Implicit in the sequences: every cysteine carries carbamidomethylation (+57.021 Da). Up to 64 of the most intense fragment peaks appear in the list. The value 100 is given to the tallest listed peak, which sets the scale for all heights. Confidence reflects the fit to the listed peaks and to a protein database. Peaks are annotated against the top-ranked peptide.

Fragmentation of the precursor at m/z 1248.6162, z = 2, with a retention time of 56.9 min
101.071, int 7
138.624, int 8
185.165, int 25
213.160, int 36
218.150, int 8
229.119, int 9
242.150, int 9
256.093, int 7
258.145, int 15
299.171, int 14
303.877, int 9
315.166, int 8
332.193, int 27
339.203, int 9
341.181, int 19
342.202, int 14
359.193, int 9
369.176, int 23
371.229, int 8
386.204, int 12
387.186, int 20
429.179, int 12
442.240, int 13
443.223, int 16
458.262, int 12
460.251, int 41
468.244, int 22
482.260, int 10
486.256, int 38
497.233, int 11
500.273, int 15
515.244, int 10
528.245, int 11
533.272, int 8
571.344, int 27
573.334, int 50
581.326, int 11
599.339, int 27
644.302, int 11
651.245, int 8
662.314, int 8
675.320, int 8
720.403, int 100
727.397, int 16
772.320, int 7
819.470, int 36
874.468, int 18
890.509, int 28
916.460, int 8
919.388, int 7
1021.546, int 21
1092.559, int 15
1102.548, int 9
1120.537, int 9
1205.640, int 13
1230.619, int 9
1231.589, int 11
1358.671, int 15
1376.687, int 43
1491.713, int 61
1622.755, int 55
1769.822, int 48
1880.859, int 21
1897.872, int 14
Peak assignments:
* 218.150 = y2
* 332.193 = y3
* 460.251 = y4
* 573.334 = y5
* 720.403 = y6
* 819.470 = y7
* 890.509 = y8
* 1021.546 = y9
* 1376.687 = y12
* 1491.713 = y13
* 1622.755 = y14
* 1769.822 = y15
* 1897.872 = y16
* 213.160 = b2
* 342.202 = b3
* 486.256 = b5
* 599.339 = b6
* 727.397 = b7
* 874.468 = b8
* 1120.537 = b10
* 315.166 = y3-NH3
* 442.240 = y4-H2O
* 443.223 = y4-NH3
* 1230.619 = y11-NH3
* 1358.671 = y12-H2O
* 1880.859 = y16-NH3
* 468.244 = b5-H2O
* 581.326 = b6-H2O
* 185.165 = a2
* 458.262 = a5
* 571.344 = a6
* 229.119 = int. VE
* 242.150 = int. IQ
* 258.145 = int. SGI
* 299.171 = int. GIQ
* 386.204 = int. SGIQ
* 387.186 = int. ESGI
* 429.179 = int. PEMA
* 528.245 = int. PEMAV
* 675.320 = int. PEMAVF
* 101.071 = Q immonium
Match: LVESGIQFMDEPEMAVFLQNAK (prob. 0.99)
Modified residues: none
Chemical formula: C111H174N26O35S2
Monoisotopic mass: 2495.2076 Da
Precursor error: +4.1 ppm
Cleavages seen: 16 of 21
Source protein: Tripartite motif-containing protein 55 (TRIM55, Q9BYV6)
Protein positions: 261-282
Taxon: Homo sapiens
Observed mass: 2495.218 Da

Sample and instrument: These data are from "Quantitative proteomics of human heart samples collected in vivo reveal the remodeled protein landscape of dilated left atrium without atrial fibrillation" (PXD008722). Sample: Homo sapiens. Experimental condition: material: right atrium biopsy; clinical group: mitral valve regurgitation; fraction: 1. Digestion of the proteins employed trypsin. Instrument = Q Exactive; fragmentation = HCD.